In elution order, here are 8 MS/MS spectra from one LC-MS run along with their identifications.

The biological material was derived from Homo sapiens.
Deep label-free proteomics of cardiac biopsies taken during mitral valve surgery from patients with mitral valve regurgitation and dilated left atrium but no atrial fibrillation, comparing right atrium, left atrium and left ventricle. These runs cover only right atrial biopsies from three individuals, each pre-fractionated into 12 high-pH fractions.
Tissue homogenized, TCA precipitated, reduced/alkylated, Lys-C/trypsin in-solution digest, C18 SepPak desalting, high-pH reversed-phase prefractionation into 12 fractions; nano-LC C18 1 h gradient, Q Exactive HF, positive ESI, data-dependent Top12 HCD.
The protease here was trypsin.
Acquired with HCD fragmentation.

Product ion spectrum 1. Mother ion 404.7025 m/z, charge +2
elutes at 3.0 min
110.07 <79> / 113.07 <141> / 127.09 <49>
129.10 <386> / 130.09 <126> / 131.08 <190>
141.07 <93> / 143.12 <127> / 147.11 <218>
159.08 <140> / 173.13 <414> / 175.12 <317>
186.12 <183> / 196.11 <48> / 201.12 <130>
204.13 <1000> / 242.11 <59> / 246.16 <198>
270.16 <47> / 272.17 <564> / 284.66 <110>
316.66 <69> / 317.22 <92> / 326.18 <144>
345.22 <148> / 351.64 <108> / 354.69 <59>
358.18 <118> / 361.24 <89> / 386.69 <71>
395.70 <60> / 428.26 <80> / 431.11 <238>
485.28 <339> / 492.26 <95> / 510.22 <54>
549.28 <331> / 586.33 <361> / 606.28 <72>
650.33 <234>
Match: GTTGM[+15.9949]VAR (99%)
Organism: Homo sapiens
Assignments:
  586.33 y6-CH4SO
  485.28 y5-CH4SO
  549.28 y5
  175.12 y1
  650.33 y6
  246.16 y2
  131.08 a2
  345.22 y3
  159.08 b2
  492.26 y4
  141.07 b2-H2O
  428.26 y4-CH4SO
  316.66 y6-H2O(2+)
  395.70 p-H2O(2+)
  242.11 b3-H2O

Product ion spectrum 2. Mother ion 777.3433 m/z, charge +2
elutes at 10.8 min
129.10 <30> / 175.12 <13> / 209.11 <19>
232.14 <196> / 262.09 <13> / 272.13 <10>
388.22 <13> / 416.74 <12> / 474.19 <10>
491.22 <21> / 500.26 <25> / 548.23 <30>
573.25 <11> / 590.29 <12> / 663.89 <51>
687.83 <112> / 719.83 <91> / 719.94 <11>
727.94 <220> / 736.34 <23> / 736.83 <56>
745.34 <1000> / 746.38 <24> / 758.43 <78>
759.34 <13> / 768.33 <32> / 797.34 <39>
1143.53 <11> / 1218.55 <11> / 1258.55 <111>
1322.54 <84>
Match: DRQGC[+57.0215]TM[+15.9949]VVGSDGR (90%)
Organism: Homo sapiens
Assignments:
  745.34 p-CH4SO(2+)
  232.14 y2
  687.83 y13-CH4SO(2+)
  1258.55 b12-CH4SO
  719.83 y13(2+)
  1322.54 b12
  768.33 p-H2O(2+)
  491.22 y5
  175.12 y1
  590.29 y6
  1218.55 y12-CH4SO
  1143.53 b11-CH4SO
  474.19 y5-NH3
  272.13 b2

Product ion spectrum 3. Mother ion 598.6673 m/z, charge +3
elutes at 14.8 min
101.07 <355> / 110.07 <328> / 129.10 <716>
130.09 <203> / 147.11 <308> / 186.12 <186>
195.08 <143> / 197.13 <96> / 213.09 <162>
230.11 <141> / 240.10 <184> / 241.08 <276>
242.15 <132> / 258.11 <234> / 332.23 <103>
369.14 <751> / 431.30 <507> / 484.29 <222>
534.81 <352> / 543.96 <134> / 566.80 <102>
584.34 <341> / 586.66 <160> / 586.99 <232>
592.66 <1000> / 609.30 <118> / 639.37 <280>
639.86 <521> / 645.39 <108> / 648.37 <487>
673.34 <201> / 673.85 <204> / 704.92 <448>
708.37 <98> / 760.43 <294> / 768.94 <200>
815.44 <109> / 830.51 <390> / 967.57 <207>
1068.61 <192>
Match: QEQIQVTHGKVDVGKK (99%)
Organism: Homo sapiens
Assignments:
  592.66 p-H2O(3+)
  369.14 b3-NH3
  129.10 y1-H2O
  639.86 y12-NH3(2+)
  431.30 y4
  648.37 y12(2+)
  704.92 y13(2+)
  830.51 y8
  101.07 a1
  534.81 y10(2+)
  584.34 y11(2+)
  110.07 immonium H
  147.11 y1
  760.43 y14-NH3(2+)
  639.37 y12-H2O(2+)
  241.08 b2-NH3
  258.11 b2
  484.29 y9(2+)
  967.57 y9
  673.85 b12-H2O(2+) iso1
  130.09 y1-NH3
  673.34 b12-H2O(2+)
  768.94 y14(2+)
  1068.61 y10
  186.12 internal GK
  240.10 b2-H2O
  230.11 a2
  242.15 internal QI
  609.30 b5-H2O
  815.44 b15-H2O(2+)
  645.39 y6
  332.23 y3
  708.37 b6-H2O

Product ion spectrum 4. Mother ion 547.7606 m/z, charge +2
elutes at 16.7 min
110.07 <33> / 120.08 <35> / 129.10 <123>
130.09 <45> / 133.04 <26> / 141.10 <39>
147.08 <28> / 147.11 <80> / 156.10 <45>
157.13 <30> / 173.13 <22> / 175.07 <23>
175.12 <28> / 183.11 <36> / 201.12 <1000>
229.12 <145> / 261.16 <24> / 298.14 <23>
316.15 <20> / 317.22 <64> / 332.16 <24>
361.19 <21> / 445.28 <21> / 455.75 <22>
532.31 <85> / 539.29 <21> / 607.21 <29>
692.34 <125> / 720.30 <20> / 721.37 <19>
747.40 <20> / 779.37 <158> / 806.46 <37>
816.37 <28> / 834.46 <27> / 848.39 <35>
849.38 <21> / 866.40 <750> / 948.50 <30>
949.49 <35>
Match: DISSC[+57.0215]SQGIK (99%)
Organism: Homo sapiens
Assignments:
  201.12 a2
  866.40 y8
  779.37 y7
  229.12 b2
  692.34 y6
  129.10 y1-H2O
  532.31 y5
  147.11 y1
  317.22 y3
  130.09 y1-NH3
  848.39 y8-H2O
  147.08 internal SS-CO
  133.04 immonium C(cam)
  175.07 internal SS
  298.14 b3-H2O
  445.28 y4
  849.38 y8-NH3
  316.15 b3

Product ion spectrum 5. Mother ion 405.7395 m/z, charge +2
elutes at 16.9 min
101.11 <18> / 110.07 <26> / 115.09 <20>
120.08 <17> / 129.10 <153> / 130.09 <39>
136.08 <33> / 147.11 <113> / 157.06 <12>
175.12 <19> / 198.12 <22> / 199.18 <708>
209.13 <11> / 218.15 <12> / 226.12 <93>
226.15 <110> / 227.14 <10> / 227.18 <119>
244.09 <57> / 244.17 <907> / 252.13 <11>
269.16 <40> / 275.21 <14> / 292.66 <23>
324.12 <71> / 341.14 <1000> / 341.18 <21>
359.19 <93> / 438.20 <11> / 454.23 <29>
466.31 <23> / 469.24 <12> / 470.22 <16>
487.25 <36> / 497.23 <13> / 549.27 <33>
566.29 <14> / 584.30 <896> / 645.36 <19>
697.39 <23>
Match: LLPQDPK (99%)
Organism: Homo sapiens
Assignments:
  341.14 internal PQD
  244.17 y2
  584.30 y5
  199.18 a2
  129.10 y1-H2O
  227.18 b2
  147.11 y1
  226.15 y2-H2O
  226.12 internal PQ
  359.19 y3
  244.09 internal QD
  130.09 y1-NH3
  487.25 y4
  454.23 internal LPQD
  292.66 y5(2+)
  697.39 y6
  198.12 internal PQ-CO
  341.18 y3-H2O
  101.11 immonium K
  470.22 y4-NH3
  566.29 y5-H2O
  469.24 y4-H2O
  438.20 internal PQDP
  227.14 y2-NH3

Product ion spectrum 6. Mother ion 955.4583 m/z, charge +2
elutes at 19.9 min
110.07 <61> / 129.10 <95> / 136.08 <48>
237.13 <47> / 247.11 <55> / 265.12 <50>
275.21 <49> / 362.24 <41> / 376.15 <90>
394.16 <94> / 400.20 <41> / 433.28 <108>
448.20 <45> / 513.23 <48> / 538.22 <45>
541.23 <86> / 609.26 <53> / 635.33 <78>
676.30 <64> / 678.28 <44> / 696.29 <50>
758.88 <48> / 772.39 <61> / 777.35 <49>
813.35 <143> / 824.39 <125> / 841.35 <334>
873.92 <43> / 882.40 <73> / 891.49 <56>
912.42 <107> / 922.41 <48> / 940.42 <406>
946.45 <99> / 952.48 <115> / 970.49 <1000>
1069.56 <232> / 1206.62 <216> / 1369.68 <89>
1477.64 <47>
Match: YTEFYHVPTHSDASKK (99%)
Organism: Homo sapiens
Assignments:
  970.49 y9
  940.42 b7
  841.35 b6
  1069.56 y10
  1206.62 y11
  813.35 a6
  952.48 y9-H2O
  433.28 y4
  912.42 a7
  946.45 p-H2O(2+)
  129.10 y1-H2O
  394.16 b3
  376.15 b3-H2O
  1369.68 y12
  541.23 b4
  635.33 y6
  882.40 b15(2+)
  110.07 immonium H
  772.39 y7
  247.11 b2-H2O
  609.26 internal PTHSDA
  265.12 b2
  275.21 y2
  513.23 a4
  136.08 immonium Y
  758.88 y13(2+)
  922.41 b7-H2O
  1477.64 b12
  237.13 internal HV
  538.22 internal PTHSD
  448.20 internal FYH
  873.92 y15(2+)
  362.24 y3
  400.20 internal YHV

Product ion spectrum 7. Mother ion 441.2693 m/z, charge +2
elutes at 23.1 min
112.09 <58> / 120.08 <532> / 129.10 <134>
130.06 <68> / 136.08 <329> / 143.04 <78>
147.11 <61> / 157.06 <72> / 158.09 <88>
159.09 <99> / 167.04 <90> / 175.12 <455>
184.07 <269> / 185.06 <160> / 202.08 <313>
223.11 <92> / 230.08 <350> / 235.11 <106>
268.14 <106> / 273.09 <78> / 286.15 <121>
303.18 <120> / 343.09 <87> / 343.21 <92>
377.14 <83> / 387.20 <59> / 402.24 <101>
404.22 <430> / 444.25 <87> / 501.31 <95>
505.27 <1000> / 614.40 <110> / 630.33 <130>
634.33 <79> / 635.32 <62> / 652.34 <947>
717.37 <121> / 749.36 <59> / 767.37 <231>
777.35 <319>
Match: [-17.0265]-QRLVINR (90%)
Organism: Homo sapiens
Assignments:
  175.12 y1
  614.40 y5
  268.14 b2
  402.24 y3
  501.31 y4
  158.09 y1-NH3
  112.09 immonium R-NH3

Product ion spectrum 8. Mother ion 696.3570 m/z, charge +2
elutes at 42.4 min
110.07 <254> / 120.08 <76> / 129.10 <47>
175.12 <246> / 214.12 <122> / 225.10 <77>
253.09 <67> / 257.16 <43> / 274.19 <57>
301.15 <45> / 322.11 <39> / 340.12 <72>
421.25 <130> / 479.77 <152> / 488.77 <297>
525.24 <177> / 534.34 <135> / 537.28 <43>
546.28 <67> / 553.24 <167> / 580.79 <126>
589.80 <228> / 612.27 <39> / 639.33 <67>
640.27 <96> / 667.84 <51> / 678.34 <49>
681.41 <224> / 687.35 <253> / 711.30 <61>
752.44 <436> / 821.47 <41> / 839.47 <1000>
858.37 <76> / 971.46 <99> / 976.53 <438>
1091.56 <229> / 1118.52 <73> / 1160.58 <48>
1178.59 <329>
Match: GGVSDHSAFLFVR (99%)
Organism: Homo sapiens
Assignments:
  839.47 y7
  976.53 y8
  752.44 y6
  1178.59 y10
  488.77 y8(2+)
  110.07 immonium H
  687.35 p-H2O(2+)
  175.12 y1
  1091.56 y9
  589.80 y10(2+)
  681.41 y5
  525.24 a6
  553.24 b6
  479.77 y8-H2O(2+)
  534.34 y4
  421.25 y3
  580.79 y10-H2O(2+)
  214.12 b3
  971.46 b10
  640.27 b7
  225.10 internal HS
  858.37 b9
  120.08 immonium F
  1118.52 b11
  340.12 internal SDH
  253.09 internal DH
  639.33 y11(2+)
  546.28 y9(2+)
  711.30 b8
  274.19 y2
  667.84 y12(2+)
  1160.58 y10-H2O
  301.15 b4
  537.28 y9-H2O(2+)
  257.16 y2-NH3
  821.47 y7-H2O
  612.27 a7
  322.11 internal SDH-H2O